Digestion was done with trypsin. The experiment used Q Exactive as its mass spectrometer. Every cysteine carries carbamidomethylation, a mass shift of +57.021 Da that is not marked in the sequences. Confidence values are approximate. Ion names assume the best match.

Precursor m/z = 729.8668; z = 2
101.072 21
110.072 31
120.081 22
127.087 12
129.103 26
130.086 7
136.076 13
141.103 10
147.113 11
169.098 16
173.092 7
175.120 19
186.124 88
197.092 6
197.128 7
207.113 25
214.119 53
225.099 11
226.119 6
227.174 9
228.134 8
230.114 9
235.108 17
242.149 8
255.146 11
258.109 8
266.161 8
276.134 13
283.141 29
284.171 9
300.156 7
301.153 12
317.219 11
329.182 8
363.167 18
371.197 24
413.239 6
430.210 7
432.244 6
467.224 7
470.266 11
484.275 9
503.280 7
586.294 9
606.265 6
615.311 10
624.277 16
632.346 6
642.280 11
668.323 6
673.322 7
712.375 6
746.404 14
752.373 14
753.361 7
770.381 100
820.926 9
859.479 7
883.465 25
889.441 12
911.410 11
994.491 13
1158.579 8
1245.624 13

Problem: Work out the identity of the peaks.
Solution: imm. Q 101.072, imm. H 110.072, imm. F 120.081, y(1)-H2O 129.103, y(1)-NH3 130.086, y(1) 147.113, a(2) 186.124, b(2)-NH3 197.092, int. SF-CO 207.113, b(2) 214.119, int. SH 225.099, int. SF 235.108, int. QL 242.149, y(2)-H2O 266.161, int. FQ 276.134, b(3)-H2O 283.141, y(2) 284.171, b(3) 301.153, int. SFQ 363.167, b(4)-H2O 430.210, y(5) 586.294, int. PSSQSH 624.277, y(6) 673.322, y(7)-H2O 752.373, y(7)-NH3 753.361, y(7) 770.381, y(8) 883.465, y(9)-NH3 994.491, y(10) 1158.579, y(11) 1245.624

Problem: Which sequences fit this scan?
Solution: NVSFQLPSSQSHK - near certain, 99%